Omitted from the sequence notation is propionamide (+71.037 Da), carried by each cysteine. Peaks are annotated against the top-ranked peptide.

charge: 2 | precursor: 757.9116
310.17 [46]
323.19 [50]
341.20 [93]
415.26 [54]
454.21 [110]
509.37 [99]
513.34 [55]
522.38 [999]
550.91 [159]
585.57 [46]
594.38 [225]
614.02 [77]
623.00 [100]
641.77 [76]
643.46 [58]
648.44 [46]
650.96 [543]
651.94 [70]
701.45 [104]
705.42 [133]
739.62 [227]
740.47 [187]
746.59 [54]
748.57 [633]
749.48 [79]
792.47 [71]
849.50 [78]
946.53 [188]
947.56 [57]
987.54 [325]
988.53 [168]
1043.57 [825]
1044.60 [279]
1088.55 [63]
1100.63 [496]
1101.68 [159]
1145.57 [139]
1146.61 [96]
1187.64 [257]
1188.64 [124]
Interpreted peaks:
ion	m/z
b3-H2O	310.17
y3-H2O	341.20
b4	415.26
b5-H2O	454.21
y11-H2O 2+	513.34
y11 2+	522.38
y12 2+	550.91
y13 2+	594.38
y14 2+	650.96
y15 2+	701.45
y7	705.42
precursor-H2O 2+	748.57
y10	946.53
y10 isotope	947.56
y11	1043.57
y11 isotope	1044.60
y12	1100.63
y12 isotope	1101.68
y13	1187.64
y13 isotope	1188.64
First choice: ITISGPPGSGTTSLAR
Probability correct: 0.99
Lower-ranked matches: none in contention
Molecular formula: C64H111N19O23; Theoretical neutral mass: 1513.8100 Da; Error: -0.9 ppm; Explained intensity: 72%; Bond coverage: 7 of 15; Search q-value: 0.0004; Precursor neutral mass: 1513.809 Da

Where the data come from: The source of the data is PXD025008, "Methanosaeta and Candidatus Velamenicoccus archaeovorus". The sample: run type: fraction series; organism: Methanosaeta and Candidatus Velamenicoccus archaeovorus (enrichment culture); material: cells; medium: methanogenic medium with limonene as carbon source; fraction: gel slice 10. The protease used was trypsin. The instrument in this experiment was LTQ Orbitrap Velos; ions were fragmented by CID. Fragment m/z values are accurate only to about 0.5.